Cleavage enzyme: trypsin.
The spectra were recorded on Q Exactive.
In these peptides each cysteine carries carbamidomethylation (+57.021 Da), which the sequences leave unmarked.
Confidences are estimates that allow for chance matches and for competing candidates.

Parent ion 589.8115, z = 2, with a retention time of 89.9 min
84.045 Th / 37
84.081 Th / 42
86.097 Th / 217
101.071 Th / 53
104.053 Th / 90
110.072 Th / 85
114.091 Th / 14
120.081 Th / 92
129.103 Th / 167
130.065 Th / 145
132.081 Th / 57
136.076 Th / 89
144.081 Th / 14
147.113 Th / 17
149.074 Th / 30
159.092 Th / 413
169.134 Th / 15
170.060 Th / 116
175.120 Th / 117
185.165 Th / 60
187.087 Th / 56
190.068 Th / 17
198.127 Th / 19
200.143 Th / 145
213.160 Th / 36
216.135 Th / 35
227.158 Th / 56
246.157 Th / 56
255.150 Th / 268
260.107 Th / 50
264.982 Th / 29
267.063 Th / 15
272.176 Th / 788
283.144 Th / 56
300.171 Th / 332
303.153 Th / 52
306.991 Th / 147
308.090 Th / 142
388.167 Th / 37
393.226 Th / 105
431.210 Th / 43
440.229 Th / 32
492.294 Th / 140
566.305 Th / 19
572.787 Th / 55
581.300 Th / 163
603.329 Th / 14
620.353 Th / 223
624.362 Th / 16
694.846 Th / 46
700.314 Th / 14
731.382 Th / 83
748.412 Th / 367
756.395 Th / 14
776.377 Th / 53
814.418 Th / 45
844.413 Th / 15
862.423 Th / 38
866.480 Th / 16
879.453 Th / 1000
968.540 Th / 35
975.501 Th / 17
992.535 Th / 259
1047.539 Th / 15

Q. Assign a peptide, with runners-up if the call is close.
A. WLMQQVFAR, 99%

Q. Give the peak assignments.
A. 879.453 (y7), 272.176 (a2), 159.092 (imm. W), 748.412 (y6), 300.171 (b2), 992.535 (y8), 620.353 (y5), 86.097 (imm. L/I), 581.300 (precursor-NH3 2+), 492.294 (y4), 175.120 (y1), 393.226 (y3), 120.081 (imm. F), 104.053 (imm. M), 731.382 (y6-NH3), 246.157 (y2), 101.071 (imm. Q), 260.107 (internal MQ), 431.210 (b3), 862.423 (y7-NH3), 388.167 (internal MQQ), 84.045 (imm. Q-NH3), 440.229 (y7 2+), 975.501 (y8-NH3), 603.329 (y5-NH3)

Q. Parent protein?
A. Putative alpha-macroglobulin (A0A4D5RM39, Ixodes scapularis), residues 1298 to 1306; number of other genes with the same peptide: 2.

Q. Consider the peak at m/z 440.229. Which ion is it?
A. Identity of m/z 440.229: y7 2+ - the last 7 residues (MQQVFAR), charge 2+.

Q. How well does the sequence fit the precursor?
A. The calculated value is m/z 589.8106, and the resulting error is +1.5 ppm.

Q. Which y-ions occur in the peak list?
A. y1, y2, y3, y4, y5, y6, y7 and y8.